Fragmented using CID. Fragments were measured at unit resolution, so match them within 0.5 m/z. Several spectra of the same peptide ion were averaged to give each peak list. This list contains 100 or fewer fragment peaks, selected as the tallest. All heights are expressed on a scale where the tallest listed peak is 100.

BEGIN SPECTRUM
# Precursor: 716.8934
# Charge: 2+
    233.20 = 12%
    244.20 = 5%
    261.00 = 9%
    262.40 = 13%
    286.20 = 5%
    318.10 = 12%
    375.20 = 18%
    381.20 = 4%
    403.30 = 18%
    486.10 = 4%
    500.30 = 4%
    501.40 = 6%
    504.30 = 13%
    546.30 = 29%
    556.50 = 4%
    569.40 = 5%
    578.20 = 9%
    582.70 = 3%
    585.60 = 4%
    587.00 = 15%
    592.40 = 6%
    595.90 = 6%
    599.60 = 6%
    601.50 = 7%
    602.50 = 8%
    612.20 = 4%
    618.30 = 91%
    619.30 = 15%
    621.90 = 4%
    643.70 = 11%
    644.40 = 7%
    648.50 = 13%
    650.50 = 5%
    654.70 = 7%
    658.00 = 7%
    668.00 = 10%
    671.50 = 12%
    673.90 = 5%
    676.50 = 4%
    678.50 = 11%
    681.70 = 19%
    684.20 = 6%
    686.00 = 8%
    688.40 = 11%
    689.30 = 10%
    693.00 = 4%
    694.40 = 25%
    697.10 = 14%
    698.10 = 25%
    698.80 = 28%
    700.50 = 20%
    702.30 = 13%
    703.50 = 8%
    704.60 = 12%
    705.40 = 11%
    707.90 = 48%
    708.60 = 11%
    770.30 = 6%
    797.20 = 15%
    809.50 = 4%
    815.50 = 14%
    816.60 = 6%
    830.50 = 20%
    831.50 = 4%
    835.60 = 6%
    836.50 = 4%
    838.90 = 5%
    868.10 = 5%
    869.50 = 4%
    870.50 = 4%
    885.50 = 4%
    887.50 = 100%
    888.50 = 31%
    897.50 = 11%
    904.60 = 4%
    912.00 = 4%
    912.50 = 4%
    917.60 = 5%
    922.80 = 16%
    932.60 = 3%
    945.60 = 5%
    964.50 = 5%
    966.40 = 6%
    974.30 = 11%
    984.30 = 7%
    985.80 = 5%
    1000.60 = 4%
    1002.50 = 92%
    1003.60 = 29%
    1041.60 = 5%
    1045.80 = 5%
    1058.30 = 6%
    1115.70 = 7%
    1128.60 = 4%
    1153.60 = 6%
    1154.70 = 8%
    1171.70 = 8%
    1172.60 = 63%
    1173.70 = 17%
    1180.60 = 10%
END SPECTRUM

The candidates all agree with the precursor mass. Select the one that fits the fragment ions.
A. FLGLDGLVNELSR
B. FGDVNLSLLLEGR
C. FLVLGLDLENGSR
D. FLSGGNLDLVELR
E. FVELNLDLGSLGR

Answer: A (FLGLDGLVNELSR).

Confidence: very high, 99%
Fragment matches: 375.20: y3 | 504.30: y4 | 618.30: y5 | 830.50: y7 | 887.50: y8 | 1002.50: y9 | 1115.70: y10 | 1172.60: y11 | 587.00: y11^2+ | 318.10: b3 | 546.30: b5 | 815.50: b8 | 1171.70: b11 | 869.50: y8-H2O | 912.50: b9-NH3 | 1041.60: b10-NH3 | 1153.60: b11-H2O | 233.20: a2 | 403.30: a4 | 688.40: a7 | 707.90: precursor-H2O^2+ | 619.30: y5 13C | 816.60: b8 13C | 831.50: y7 13C | 888.50: y8 13C | 1003.60: y9 13C | 1173.70: y11 13C